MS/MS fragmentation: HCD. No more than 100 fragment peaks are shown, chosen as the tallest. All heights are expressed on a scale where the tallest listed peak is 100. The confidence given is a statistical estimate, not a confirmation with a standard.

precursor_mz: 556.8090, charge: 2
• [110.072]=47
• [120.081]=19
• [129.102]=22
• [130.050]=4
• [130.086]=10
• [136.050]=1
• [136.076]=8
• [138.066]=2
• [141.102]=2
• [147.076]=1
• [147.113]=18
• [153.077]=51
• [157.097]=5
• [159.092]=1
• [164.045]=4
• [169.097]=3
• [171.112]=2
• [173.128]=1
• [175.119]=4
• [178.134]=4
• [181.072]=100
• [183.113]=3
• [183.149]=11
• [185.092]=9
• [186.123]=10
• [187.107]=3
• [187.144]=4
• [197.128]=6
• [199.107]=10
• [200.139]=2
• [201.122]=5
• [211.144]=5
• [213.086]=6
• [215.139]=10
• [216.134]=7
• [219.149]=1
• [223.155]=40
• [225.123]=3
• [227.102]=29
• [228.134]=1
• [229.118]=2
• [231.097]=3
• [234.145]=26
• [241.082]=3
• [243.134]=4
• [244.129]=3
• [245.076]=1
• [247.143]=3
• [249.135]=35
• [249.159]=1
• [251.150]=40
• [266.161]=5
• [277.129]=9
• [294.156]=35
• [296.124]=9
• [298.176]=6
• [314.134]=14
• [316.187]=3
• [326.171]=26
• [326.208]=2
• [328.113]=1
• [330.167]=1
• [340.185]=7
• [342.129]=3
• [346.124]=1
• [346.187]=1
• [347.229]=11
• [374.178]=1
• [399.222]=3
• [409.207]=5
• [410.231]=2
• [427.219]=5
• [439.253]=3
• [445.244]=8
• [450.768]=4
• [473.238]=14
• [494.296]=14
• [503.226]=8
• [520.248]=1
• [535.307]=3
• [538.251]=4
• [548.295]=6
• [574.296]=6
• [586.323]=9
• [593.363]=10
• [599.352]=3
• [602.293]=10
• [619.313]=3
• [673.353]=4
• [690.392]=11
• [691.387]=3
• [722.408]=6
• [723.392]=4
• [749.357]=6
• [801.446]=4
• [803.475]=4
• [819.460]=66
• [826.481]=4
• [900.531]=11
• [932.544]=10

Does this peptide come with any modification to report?
Yes. To report: carbamylation on the N-terminus.

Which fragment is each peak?
181.072 (b1), 819.460 (y7), 153.077 (a1), 110.072 (Imm-H), 294.156 (b2), 227.102 (int(PE)), 326.171 (int(PEV)), 234.145 (y2), 129.102 (y1-H2O), 120.081 (Imm-F), 147.113 (y1), 473.238 (int(PEVF)), 494.296 (y4), 183.149 (int(LP-CO)), 347.229 (y3), 932.544 (y8), 593.363 (y5), 199.107 (int(PE-CO)), 130.086 (y1-NH3), 586.323 (int(PEVFL)), 216.134 (y2-H2O), 340.185 (int(LPE)), 722.408 (y6), 548.295 (parent-NH3^2+), 266.161 (a2), 201.122 (int(LS)), 211.144 (int(LP)), 801.446 (y7-H2O), 673.353 (int(PEVFLS)), 183.113 (int(LS-H2O)), 247.143 (int(VF)), 439.253 (int(LPEV)), 619.313 (b5), 410.231 (y7^2+), 229.118 (int(EV)), 173.128 (int(LS-CO)), 219.149 (int(VF-CO)), 520.248 (b4)

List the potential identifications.
[Carbamyl]-HLPEVFLSK (confidence 0.99)

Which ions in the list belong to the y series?
y1, y2, y3, y4, y5, y6, y7 and y8.

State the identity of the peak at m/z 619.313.
m/z: 619.313 | Ion: b5 | Description: the first 5 residues (HLPEV), charge 1+